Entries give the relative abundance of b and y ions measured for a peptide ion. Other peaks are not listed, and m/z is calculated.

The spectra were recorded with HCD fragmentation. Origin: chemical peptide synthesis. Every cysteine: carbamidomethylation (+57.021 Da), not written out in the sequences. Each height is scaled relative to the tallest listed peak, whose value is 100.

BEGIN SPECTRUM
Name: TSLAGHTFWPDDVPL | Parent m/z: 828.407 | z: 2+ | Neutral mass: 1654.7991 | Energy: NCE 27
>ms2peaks
• 229.155 100 [y2]
• 328.223 2 [y3]
• 567.289 3 [b6]
• 655.330 3 [y6]
• 664.799 3 [b12^2+]
• 668.336 3 [b7]
• 714.333 1 [b13^2+]
• 815.405 6 [b8]
• 1001.484 19 [b9]
• 1328.591 11 [b12]
• 1427.659 29 [b13]
END SPECTRUM

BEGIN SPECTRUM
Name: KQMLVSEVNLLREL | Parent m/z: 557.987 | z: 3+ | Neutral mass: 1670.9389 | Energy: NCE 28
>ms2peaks
• 132.102 8 [y1]
• 257.161 2 [b2]
• 261.145 2 [y2]
• 300.681 2 [b5^2+]
• 322.211 6 [y5^2+]
• 344.197 5 [b6^2+]
• 379.232 6 [y6^2+]
• 388.201 5 [b3]
• 408.718 7 [b7^2+]
• 417.246 34 [y3]
• 428.766 7 [y7^2+]
• 458.252 5 [b8^2+]
• 501.285 23 [b4]
• 515.273 7 [b9^2+]
• 530.330 100 [y4]
• 536.803 1 [y9^2+]
• 571.816 9 [b10^2+]
• 600.354 42 [b5]
• 643.414 45 [y5]
• 687.386 14 [b6]
• 706.408 10 [b12^2+]
• 757.457 98 [y6]
• 770.929 16 [b13^2+]
• 816.428 77 [b7]
• 856.525 14 [y7]
• 915.497 17 [b8]
• 985.568 2 [y8]
• 1029.540 19 [b9]
• 1072.600 3 [y9]
• 1142.624 2 [b10]
END SPECTRUM

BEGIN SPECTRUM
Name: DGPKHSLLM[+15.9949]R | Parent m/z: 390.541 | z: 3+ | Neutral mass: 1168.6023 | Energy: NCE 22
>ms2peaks
• 173.056 8 [b2]
• 175.119 36 [y1]
• 268.135 38 [b5^2+]
• 311.651 26 [b6^2+]
• 318.181 26 [y5^2+]
• 322.154 15 [y2]
• 368.193 21 [b7^2+]
• 386.710 15 [y6^2+]
• 424.735 10 [b8^2+]
• 435.238 100 [y3]
• 450.758 13 [y7^2+]
• 499.284 26 [y8^2+]
• 527.795 21 [y9^2+]
• 535.262 10 [b5]
• 548.323 13 [y4]
• 622.294 15 [b6]
• 635.354 18 [y5]
END SPECTRUM

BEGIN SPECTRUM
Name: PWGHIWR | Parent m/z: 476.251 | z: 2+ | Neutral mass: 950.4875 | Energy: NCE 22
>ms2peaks
• 175.119 9 [y1]
• 284.139 38 [b2]
• 334.685 5 [y5^2+]
• 341.161 8 [b3]
• 361.198 11 [y2]
• 427.725 33 [y6^2+]
• 474.282 9 [y3]
• 478.220 4 [b4]
• 591.304 7 [b5]
• 611.341 10 [y4]
• 668.363 100 [y5]
• 777.383 6 [b6]
• 854.442 37 [y6]
END SPECTRUM

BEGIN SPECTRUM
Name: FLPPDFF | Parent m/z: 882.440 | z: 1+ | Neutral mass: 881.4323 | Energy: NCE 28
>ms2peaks
• 261.160 3 [b2]
• 525.234 5 [y4]
• 622.287 100 [y5]
• 717.361 2 [b6]
END SPECTRUM

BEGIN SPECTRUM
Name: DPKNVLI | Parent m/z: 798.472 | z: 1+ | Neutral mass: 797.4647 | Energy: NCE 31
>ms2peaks
• 213.087 18 [b2]
• 245.186 6 [y2]
• 341.182 40 [b3]
• 455.225 40 [b4]
• 554.293 82 [b5]
• 586.392 20 [y5]
• 667.377 47 [b6]
• 683.445 100 [y6]
END SPECTRUM

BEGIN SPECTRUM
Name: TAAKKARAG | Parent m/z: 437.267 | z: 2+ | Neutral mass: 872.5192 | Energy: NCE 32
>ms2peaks
• 173.092 42 [b2]
• 244.129 8 [b3]
• 251.658 3 [y5^2+]
• 303.178 4 [y3]
• 315.706 20 [y6^2+]
• 351.224 42 [y7^2+]
• 364.232 3 [b7^2+]
• 374.215 41 [y4]
• 386.743 32 [y8^2+]
• 502.310 100 [y5]
• 630.405 48 [y6]
• 701.442 64 [y7]
• 772.479 6 [y8]
END SPECTRUM

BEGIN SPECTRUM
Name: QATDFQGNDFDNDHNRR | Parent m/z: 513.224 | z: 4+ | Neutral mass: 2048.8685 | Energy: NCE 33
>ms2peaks
• 175.119 11 [y1]
• 200.103 7 [b2]
• 291.665 43 [y4^2+]
• 301.151 3 [b3]
• 349.178 2 [y5^2+]
• 406.200 47 [y6^2+]
• 416.178 34 [b4]
• 463.713 29 [y7^2+]
• 537.247 53 [y8^2+]
• 563.246 18 [b5]
• 582.322 18 [y4]
• 594.761 36 [y9^2+]
• 651.782 24 [y10^2+]
• 680.293 100 [y11^2+]
• 744.322 3 [y12^2+]
• 817.856 1 [y13^2+]
END SPECTRUM

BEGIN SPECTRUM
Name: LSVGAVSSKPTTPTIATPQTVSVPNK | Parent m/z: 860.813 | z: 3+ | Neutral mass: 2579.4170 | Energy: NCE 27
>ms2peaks
• 147.113 2 [y1]
• 201.123 8 [b2]
• 261.156 3 [y2]
• 300.192 1 [b3]
• 357.213 4 [b4]
• 358.208 70 [y3]
• 428.250 13 [b5]
• 457.277 7 [y4]
• 485.272 50 [y9^2+]
• 527.319 11 [b6]
• 535.796 12 [y10^2+]
• 544.309 15 [y5]
• 564.817 1 [b12^2+]
• 613.343 3 [b13^2+]
• 614.351 4 [b7]
• 627.856 1 [y12^2+]
• 643.377 6 [y6]
• 663.867 12 [b14^2+]
• 701.383 4 [b8]
• 720.409 4 [b15^2+]
• 726.906 10 [y14^2+]
• 744.425 11 [y7]
• 755.927 9 [b16^2+]
• 806.451 9 [b17^2+]
• 829.478 9 [b9]
• 872.484 5 [y8]
• 876.481 3 [y17^2+]
• 940.528 3 [y18^2+]
• 969.536 100 [y9]
• 984.044 4 [y19^2+]
• 1019.065 9 [b21^2+]
• 1027.578 18 [b11]
• 1070.584 29 [y10]
• 1077.094 9 [y21^2+]
• 1112.613 4 [y22^2+]
• 1128.626 20 [b12]
• 1141.621 40 [y11]
• 1190.658 3 [y24^2+]
• 1254.705 5 [y12]
• 1326.726 6 [b14]
• 1355.753 2 [y13]
• 1439.810 3 [b15]
• 1452.806 5 [y14]
• 1510.848 4 [b16]
• 1611.895 10 [b17]
• 1751.954 2 [y17]
END SPECTRUM

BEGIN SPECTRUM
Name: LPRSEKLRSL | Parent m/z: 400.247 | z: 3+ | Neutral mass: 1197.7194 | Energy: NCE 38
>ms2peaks
• 132.102 2 [y1]
• 219.134 3 [y2]
• 356.211 2 [b6^2+]
• 375.235 12 [y3]
• 488.319 18 [y4]
• 494.799 6 [y8^2+]
• 534.320 9 [b9^2+]
• 543.325 100 [y9^2+]
• 583.320 2 [b5]
• 616.414 9 [y5]
• 711.415 5 [b6]
• 745.457 3 [y6]
• 832.489 17 [y7]
END SPECTRUM

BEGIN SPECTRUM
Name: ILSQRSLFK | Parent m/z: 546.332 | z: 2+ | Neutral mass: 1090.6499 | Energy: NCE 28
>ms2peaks
• 147.113 30 [y1]
• 227.175 23 [b2]
• 294.181 23 [y2]
• 314.207 2 [b3]
• 389.732 1 [y6^2+]
• 473.279 1 [b8^2+]
• 489.790 46 [y8^2+]
• 494.297 3 [y4]
• 598.367 4 [b5]
• 650.398 4 [y5]
• 685.399 7 [b6]
• 778.457 8 [y6]
• 798.483 32 [b7]
• 865.489 100 [y7]
• 945.552 37 [b8]
• 978.573 22 [y8]
END SPECTRUM

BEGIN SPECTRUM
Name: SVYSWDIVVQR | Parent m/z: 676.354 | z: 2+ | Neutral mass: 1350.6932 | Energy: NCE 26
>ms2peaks
• 175.119 10 [y1]
• 187.108 45 [b2]
• 303.178 16 [y2]
• 350.171 24 [b3]
• 402.246 34 [y3]
• 437.203 16 [b4]
• 458.256 13 [y7^2+]
• 501.314 46 [y4]
• 501.772 3 [y8^2+]
• 583.304 44 [y9^2+]
• 614.398 31 [y5]
• 623.282 2 [b5]
• 729.425 88 [y6]
• 738.309 6 [b6]
• 851.393 3 [b7]
• 915.505 78 [y7]
• 950.462 3 [b8]
• 1002.537 100 [y8]
• 1165.600 80 [y9]
END SPECTRUM